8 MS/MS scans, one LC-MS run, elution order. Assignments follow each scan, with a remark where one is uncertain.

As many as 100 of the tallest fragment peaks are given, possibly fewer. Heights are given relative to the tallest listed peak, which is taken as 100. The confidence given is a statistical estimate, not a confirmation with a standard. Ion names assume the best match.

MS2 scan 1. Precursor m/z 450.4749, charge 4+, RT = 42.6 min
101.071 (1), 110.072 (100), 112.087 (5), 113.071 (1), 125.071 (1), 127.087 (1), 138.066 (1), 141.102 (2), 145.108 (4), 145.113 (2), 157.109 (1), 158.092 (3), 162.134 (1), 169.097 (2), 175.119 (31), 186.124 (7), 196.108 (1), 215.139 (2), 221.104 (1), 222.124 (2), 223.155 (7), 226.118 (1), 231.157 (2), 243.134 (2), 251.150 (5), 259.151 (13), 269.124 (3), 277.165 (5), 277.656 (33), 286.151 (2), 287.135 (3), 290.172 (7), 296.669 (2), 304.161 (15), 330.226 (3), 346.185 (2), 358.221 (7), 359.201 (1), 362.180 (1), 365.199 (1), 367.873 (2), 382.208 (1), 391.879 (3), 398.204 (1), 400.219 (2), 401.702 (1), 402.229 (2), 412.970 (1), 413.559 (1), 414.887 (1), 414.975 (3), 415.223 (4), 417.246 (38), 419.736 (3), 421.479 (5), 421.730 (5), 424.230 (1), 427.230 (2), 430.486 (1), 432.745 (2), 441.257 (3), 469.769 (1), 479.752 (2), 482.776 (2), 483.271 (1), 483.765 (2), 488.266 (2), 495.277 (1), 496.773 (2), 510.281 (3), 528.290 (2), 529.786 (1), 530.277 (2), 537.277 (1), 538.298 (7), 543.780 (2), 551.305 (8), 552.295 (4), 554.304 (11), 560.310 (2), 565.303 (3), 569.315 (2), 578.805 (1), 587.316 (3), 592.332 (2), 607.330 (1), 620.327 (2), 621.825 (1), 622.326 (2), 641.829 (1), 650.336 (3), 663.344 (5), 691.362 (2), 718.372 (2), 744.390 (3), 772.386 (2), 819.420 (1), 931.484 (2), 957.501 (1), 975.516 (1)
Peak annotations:
101.071 imm(Q)
110.072 imm(H)
112.087 imm(R-NH3)
145.108 whole tag
157.109 y1-H2O
158.092 y1-NH3
175.119 y1
215.139 internal IE-CO
223.155 internal HI-CO
231.157 a1
243.134 internal IE
251.150 internal HI
259.151 b1
277.656 y4++
286.151 y2-H2O
287.135 y2-NH3
304.161 y2
330.226 a2
346.185 y5++
358.221 b2
391.879 y9+++
400.219 y3-NH3
401.702 y6-NH3++
417.246 y3
441.257 b3-H2O
479.752 y7-NH3++
488.266 y7++
528.290 b4-H3PO4
529.786 y8-H2O++
530.277 y8-NH3++
537.277 y4-NH3
554.304 y4
578.805 y9-NH3++
587.316 y9++
620.327 internal PTRQH
621.825 y10-H3PO4++
622.326 y10-H3PO4++ isotope
691.362 y5
819.420 y6
975.516 y7
Top hit: [iTRAQ4plex]-NVTS[Phospho]PTRQHHIER
Match confidence: leaning, 80%
Other possibilities: [iTRAQ4plex]-NVTSPT[Phospho]RQHHIER - doubtful, 10%; [iTRAQ4plex]-NVT[Phospho]SPTRQHHIER - doubtful, 5%
The peaks do not settle the modification site.
Precursor neutral mass: 1797.870 Da

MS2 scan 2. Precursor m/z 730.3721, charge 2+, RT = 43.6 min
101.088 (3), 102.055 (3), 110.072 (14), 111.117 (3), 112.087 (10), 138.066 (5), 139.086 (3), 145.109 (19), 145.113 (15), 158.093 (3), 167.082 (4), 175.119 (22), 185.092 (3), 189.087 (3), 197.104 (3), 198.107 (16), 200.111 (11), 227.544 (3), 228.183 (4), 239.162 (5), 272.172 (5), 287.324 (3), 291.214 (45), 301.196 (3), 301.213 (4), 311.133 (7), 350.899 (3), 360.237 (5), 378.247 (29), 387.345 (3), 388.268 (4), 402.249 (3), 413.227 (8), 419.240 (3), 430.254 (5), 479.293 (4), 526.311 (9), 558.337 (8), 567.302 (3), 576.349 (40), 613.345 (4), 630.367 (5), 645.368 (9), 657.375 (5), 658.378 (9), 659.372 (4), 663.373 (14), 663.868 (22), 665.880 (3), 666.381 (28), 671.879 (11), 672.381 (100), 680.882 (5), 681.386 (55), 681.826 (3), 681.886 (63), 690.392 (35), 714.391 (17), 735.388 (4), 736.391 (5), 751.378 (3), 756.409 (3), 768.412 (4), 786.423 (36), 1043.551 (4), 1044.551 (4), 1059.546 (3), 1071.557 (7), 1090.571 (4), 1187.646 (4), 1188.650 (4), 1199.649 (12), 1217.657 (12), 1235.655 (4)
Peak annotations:
102.055 imm(E)
112.087 imm(R-NH3)
145.109 whole tag
291.214 y1
301.213 b1
360.237 y2-H2O
378.247 y2
413.227 b2-NH3
430.254 b2
479.293 y3
526.311 b3-NH3
558.337 y4-H2O
576.349 y4
613.345 b4-NH3
630.367 b4
645.368 y5-H3PO4
681.386 parent-H3PO4++
681.886 parent-H3PO4++ isotope
786.423 b6-H3PO4
1071.557 b9-H3PO4
Top hit: [iTRAQ4plex]-REISSS[Phospho]PTSK[iTRAQ4plex]
Match confidence: tentative, 50%
Other possibilities: [iTRAQ4plex]-REISS[Phospho]SPTSK[iTRAQ4plex] - tentative, 50%
The peaks do not settle the modification site.
Precursor neutral mass: 1458.730 Da

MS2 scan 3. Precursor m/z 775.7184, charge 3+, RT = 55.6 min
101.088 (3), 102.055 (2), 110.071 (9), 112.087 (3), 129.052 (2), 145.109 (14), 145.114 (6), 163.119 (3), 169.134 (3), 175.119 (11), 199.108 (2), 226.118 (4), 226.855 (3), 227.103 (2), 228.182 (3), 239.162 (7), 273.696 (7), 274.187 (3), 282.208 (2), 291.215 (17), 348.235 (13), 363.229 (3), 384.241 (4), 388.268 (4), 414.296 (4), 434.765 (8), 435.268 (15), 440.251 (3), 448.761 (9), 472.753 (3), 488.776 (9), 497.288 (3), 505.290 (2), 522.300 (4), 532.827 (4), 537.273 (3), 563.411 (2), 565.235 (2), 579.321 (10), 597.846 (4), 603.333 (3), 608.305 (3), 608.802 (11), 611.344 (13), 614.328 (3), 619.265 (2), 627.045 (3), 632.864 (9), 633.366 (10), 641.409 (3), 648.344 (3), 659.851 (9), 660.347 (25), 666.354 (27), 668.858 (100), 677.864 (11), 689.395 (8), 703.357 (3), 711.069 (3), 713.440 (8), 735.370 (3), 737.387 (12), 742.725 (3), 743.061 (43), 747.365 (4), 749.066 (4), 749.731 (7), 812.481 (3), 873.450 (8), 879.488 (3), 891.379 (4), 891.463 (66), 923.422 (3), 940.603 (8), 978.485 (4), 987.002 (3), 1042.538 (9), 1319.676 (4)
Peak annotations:
102.055 imm(E)
112.087 imm(R-NH3)
145.109 whole tag
199.108 internal EP-CO
226.118 internal PQ
227.103 internal EP
274.187 y1-NH3
291.215 y1
348.235 y2
384.241 b6-H3PO4++
414.296 b2
435.268 y3
448.761 b7-H3PO4++
497.288 b8-H3PO4++
522.300 y4
537.273 b8-H2O++
579.321 y5
608.802 y11-H2O++
611.344 b10-H3PO4++
648.344 y6-H2O
666.354 y6
668.858 b11-H3PO4++
743.061 parent-H3PO4+++
873.450 y8-H2O
891.463 y8
Top hit: [iTRAQ4plex]-IRAGS[Phospho]REPVEDPQSGSSGK[iTRAQ4plex]
Match confidence: confident, 99%
Intensity explained: 58%
Bond coverage: 8 of 18
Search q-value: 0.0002
Precursor neutral mass: 2324.133 Da

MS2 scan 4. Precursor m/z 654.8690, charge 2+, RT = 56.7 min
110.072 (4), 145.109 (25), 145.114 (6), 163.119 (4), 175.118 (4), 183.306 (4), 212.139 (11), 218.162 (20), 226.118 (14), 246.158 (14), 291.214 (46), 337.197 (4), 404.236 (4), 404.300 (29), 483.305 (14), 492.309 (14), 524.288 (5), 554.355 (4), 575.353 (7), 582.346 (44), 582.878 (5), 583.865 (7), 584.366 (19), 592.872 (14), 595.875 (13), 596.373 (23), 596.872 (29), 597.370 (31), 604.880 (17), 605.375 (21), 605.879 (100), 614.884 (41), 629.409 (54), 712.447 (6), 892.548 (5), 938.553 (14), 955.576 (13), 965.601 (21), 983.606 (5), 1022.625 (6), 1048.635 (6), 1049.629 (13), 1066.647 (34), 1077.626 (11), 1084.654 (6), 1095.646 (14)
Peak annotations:
145.109 whole tag
218.162 a1
226.118 internal PQ
246.158 b1
291.214 y1
404.236 b6-H3PO4++
404.300 y2
483.305 y7-H3PO4++
582.346 b4-H3PO4
605.879 parent-H3PO4++
629.409 y4
712.447 y5-H3PO4
965.601 y7-H3PO4
Top hit: [iTRAQ4plex]-TPRT[Phospho]PQLK[iTRAQ4plex]
Match confidence: confident, 98%
Intensity explained: 49%
Bond coverage: 4 of 7
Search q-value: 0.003
Precursor neutral mass: 1307.723 Da

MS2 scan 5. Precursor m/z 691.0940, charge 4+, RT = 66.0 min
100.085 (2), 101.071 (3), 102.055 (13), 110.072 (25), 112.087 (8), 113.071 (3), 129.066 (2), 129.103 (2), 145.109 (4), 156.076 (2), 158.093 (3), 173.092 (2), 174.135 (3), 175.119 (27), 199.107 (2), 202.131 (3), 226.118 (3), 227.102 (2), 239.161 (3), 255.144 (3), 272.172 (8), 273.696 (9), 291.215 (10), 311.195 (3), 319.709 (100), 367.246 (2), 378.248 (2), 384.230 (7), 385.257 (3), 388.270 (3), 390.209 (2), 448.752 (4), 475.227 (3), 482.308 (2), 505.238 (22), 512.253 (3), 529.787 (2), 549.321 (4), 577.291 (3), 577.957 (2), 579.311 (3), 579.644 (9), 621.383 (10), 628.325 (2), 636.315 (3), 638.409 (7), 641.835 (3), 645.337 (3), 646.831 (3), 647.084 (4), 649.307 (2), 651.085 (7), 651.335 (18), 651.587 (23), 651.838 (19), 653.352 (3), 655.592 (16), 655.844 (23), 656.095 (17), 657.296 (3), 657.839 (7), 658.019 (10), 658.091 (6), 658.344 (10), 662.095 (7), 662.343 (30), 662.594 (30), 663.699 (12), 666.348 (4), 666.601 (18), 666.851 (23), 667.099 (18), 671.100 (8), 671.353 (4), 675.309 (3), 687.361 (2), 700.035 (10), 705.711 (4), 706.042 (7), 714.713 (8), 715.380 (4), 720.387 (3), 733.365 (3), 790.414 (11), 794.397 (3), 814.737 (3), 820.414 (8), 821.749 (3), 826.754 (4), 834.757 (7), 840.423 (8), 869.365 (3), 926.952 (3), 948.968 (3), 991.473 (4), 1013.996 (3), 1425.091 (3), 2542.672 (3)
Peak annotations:
101.071 imm(Q)
102.055 imm(E)
112.087 imm(R-NH3)
145.109 whole tag
158.093 y1-NH3
174.135 a1
175.119 y1
202.131 b1
255.144 y2-NH3
272.172 y2
311.195 y5-NH3++
319.709 y5++
367.246 y3-H2O
384.230 y6++
385.257 y3
390.209 b3
448.752 y7++
505.238 b4
579.311 y16+++
621.383 y5-NH3
628.325 y12++
638.409 y5
663.699 y18+++
666.601 parent-H3PO4++++
666.851 parent-H3PO4++++ isotope
667.099 parent-H3PO4++++ 2nd isotope
675.309 b6-H3PO4
790.414 y15++
948.968 b18-H3PO4++
Top hit: [iTRAQ4plex]-GTSDTS[Phospho]PRRPQVSGSGAEEPRLPR
Match confidence: leaning, 80%
Other possibilities: [iTRAQ4plex]-GTSDT[Phospho]SPRRPQVSGSGAEEPRLPR - doubtful, 20%
The peaks do not settle the modification site.
Precursor neutral mass: 2760.347 Da

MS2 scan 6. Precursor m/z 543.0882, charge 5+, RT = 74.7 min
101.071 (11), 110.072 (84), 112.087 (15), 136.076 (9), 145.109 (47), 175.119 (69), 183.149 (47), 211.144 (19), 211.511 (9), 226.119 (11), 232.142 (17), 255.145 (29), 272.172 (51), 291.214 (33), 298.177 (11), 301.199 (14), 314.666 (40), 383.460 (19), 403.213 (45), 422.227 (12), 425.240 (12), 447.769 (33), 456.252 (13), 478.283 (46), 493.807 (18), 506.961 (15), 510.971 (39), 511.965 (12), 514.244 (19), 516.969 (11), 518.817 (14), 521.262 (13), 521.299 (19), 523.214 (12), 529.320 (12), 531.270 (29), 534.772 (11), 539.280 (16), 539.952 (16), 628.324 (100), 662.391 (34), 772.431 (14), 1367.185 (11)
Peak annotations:
101.071 imm(Q)
110.072 imm(H)
112.087 imm(R-NH3)
145.109 whole tag
175.119 y1
183.149 internal PL-CO
211.144 internal PL
226.119 internal PQ
255.145 y2-NH3
272.172 y2
314.666 y5++
403.213 y3
425.240 internal PLVD
514.244 y4-NH3
531.270 y4
628.324 y5
662.391 b9-H3PO4++
Top hit: [iTRAQ4plex]-RLK[iTRAQ4plex]PRGS[Phospho]EEHTPLVDPQMPR
Match confidence: leaning, 80%
Other possibilities: [iTRAQ4plex]-RLK[iTRAQ4plex]PRGSEEHT[Phospho]PLVDPQMPR - doubtful, 10%
The peaks do not settle the modification site.
Precursor neutral mass: 2710.405 Da

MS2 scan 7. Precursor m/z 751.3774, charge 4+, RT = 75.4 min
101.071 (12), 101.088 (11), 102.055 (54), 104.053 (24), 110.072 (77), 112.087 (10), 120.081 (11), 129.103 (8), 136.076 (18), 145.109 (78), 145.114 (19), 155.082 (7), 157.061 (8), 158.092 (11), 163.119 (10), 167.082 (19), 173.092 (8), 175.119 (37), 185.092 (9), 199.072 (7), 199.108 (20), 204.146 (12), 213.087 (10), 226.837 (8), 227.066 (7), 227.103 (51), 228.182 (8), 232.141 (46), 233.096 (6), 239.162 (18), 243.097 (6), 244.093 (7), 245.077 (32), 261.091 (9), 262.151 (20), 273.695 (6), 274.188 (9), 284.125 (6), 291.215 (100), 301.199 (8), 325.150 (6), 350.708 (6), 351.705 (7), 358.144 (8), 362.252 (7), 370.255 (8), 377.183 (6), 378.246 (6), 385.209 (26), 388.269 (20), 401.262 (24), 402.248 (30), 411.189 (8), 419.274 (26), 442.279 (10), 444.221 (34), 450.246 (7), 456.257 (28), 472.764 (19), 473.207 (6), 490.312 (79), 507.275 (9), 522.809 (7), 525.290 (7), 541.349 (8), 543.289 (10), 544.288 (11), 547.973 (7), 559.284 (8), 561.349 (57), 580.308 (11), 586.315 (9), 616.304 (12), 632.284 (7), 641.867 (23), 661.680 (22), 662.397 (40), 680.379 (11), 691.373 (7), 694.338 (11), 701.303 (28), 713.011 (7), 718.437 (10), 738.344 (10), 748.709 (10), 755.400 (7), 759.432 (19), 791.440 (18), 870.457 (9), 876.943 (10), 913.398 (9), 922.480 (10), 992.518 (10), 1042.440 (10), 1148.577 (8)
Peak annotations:
101.071 imm(Q)
102.055 imm(E)
104.053 imm(M)
145.109 whole tag
204.146 a1
232.141 b1
274.188 y1-NH3
291.215 y1
301.199 a2
358.144 internal PEM
401.262 y2-H2O
402.248 y2-NH3
411.189 internal PSPE
419.274 y2
444.221 b3
490.312 y3
561.349 y4
632.284 b5
662.397 y5
694.338 b15+++
701.303 b6-H3PO4
791.440 y6
922.480 y7
1148.577 y9
Top hit: [iTRAQ4plex]-SPDGMS[Phospho]PK[iTRAQ4plex]K[iTRAQ4plex]ETPSPEMETAAQK[iTRAQ4plex]
Match confidence: leaning, 75%
Other possibilities: [iTRAQ4plex]-SPDGMSPK[iTRAQ4plex]K[iTRAQ4plex]ETPS[Phospho]PEMETAAQK[iTRAQ4plex] - doubtful, 15%; [iTRAQ4plex]-SPDGMSPK[iTRAQ4plex]K[iTRAQ4plex]ET[Phospho]PSPEMETAAQK[iTRAQ4plex] - doubtful, 10%
The peaks do not settle the modification site.
Precursor neutral mass: 3001.480 Da

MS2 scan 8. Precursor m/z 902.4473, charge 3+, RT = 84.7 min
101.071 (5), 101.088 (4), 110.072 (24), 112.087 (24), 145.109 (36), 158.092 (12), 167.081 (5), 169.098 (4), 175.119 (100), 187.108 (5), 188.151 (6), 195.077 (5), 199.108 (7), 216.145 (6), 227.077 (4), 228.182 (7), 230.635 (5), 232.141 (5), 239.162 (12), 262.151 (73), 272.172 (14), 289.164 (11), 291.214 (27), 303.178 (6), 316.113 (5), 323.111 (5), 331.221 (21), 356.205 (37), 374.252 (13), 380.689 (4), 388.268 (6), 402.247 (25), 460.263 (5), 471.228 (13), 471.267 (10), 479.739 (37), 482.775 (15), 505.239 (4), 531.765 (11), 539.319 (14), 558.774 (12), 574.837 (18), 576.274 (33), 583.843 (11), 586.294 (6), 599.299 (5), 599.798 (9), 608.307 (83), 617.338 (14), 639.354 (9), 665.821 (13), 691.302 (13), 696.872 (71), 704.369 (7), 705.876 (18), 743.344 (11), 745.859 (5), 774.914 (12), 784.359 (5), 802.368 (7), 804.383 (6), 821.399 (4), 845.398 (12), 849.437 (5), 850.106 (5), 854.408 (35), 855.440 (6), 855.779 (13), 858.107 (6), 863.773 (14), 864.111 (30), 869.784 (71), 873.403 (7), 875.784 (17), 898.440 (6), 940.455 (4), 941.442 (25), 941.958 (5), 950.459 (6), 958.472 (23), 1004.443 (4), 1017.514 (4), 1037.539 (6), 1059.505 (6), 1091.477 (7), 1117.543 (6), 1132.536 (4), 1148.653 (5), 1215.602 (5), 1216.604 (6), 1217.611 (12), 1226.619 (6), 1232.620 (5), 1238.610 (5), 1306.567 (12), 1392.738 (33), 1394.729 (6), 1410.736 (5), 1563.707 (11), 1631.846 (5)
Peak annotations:
101.071 imm(Q)
112.087 imm(R-NH3)
145.109 whole tag
158.092 y1-NH3
175.119 y1
188.151 a1
199.108 internal TP
216.145 b1
230.635 y3++
316.113 internal AED
331.221 y2
356.205 b3-H3PO4
380.689 y7++
460.263 y3
471.228 y9-NH3++
479.739 y9++
482.775 b9-H3PO4++
531.765 b9++
539.319 b10-H3PO4++
558.774 y11++
574.837 b11-H3PO4++
599.299 y12-H2O++
599.798 y12-NH3++
608.307 y12++
639.354 b12-H3PO4++
665.821 y13++
696.872 b13-H3PO4++
743.344 y7-NH3
745.859 b13++
774.914 b15-H3PO4++
869.784 parent-H3PO4+++
940.455 y9-H2O
941.442 y9-NH3
950.459 y19++
958.472 y9
1215.602 y12
1216.604 y12 isotope
1392.738 b13-H3PO4
Top hit: [iTRAQ4plex]-AAS[Phospho]PVRGAQLAEDVGTPTGGGEERR
Match confidence: confident, 99%
Intensity explained: 54%
Bond coverage: 11 of 24
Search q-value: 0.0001
Precursor neutral mass: 2704.320 Da

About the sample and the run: The sample was taken from Mus musculus. Experimental condition: material: primary astrocytes; extract: singly phosphorylated peptides; fraction: 2. The peptides come from proteins digested with trypsin. Measurements were performed with Q Exactive as the instrument.